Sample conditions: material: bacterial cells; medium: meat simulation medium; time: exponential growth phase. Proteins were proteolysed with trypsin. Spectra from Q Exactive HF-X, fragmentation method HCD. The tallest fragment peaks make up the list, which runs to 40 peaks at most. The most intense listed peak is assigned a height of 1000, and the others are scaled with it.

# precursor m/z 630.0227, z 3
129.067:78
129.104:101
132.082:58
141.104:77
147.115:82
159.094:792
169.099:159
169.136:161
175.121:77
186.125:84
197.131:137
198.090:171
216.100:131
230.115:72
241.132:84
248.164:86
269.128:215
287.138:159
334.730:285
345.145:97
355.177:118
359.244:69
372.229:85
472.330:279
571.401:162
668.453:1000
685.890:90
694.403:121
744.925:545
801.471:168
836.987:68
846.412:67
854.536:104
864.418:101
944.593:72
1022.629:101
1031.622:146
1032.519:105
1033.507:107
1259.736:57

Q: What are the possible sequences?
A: AGSAITQDLSGGLLKDITK
Chance of being right: 0.90

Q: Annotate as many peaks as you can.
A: 147.115 [y1] | 248.164 [y2] | 944.593 [y9] | 1031.622 [y10] | 1259.736 [y12] | 694.403 [y13²⁺] | 744.925 [y14²⁺] | 801.471 [y15²⁺] | 836.987 [y16²⁺] | 129.067 [b2] | 216.100 [b3] | 287.138 [b4] | 129.104 [y1-H2O] | 685.890 [y13-NH3²⁺] | 198.090 [b3-H2O] | 269.128 [b4-H2O] | 345.145 [int(TQD)]

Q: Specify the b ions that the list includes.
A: b2, b3 and b4.

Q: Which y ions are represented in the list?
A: y1, y2, y9, y10, y12, y13, y14, y15 and y16.

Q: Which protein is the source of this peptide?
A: PTS mannose/fructose/sorbose transporter family subunit IID (KII88_09050, A0AB35G1J2, Leuconostoc gelidum), residues 165 to 183; it is shared, with other genes numbering 2.

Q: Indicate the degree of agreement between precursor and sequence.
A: Computed m/z 630.0177, giving +7.9 ppm error.